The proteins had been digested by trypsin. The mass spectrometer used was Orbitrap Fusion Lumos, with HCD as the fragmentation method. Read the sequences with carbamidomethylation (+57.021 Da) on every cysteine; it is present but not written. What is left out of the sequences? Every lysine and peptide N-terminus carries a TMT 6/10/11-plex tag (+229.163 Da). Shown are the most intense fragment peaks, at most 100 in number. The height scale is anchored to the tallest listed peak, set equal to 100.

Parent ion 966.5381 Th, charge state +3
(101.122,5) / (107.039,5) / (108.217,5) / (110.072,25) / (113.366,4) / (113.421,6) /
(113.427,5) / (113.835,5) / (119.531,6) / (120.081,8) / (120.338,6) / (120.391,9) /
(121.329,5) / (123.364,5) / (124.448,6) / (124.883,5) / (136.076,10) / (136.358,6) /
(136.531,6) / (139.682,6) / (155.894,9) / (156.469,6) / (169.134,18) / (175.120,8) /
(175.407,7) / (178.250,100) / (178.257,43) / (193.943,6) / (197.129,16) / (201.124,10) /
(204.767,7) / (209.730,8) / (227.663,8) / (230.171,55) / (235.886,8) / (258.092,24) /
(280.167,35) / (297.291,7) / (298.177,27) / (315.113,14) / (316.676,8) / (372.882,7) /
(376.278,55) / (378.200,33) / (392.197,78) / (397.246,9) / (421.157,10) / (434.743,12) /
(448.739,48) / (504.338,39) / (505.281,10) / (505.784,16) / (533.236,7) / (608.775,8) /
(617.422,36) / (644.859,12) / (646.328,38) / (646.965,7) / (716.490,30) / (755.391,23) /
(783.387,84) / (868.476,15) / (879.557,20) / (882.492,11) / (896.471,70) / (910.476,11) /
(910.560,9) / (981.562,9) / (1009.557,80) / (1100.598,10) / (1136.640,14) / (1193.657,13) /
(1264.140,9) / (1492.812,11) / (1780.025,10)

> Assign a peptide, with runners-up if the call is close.
1. TEEGHLIPVTVVEAGPCYVIQK 0.99

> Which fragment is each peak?
H immonium at 110.072; Y immonium at 136.076; int PV-CO at 169.134; int PV at 197.129; int VT at 201.124; intact tag at 230.171; int PC at 258.092; int PVT-H2O at 280.167; int PVT at 298.177; int GPC at 315.113; y1 at 376.278; b5²⁺ at 392.197; int PVTV at 397.246; int PCY at 421.157; b6²⁺ at 448.739; y2 at 504.338; b7²⁺ at 505.281; y3 at 617.422; b10-H2O²⁺ at 644.859; b4 at 646.328; y4 at 716.490; a5 at 755.391; b5 at 783.387; a6 at 868.476; y5 at 879.557; b6 at 896.471; a7 at 981.562; b7 at 1009.557; y7 at 1136.640; y8 at 1193.657; y11 at 1492.812

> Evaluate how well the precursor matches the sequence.
Error in ppm: +5.2 (calculated m/z 966.5331).

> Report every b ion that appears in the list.
b4, b5, b6 and b7.

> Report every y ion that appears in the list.
y1, y2, y3, y4, y5, y7, y8 and y11.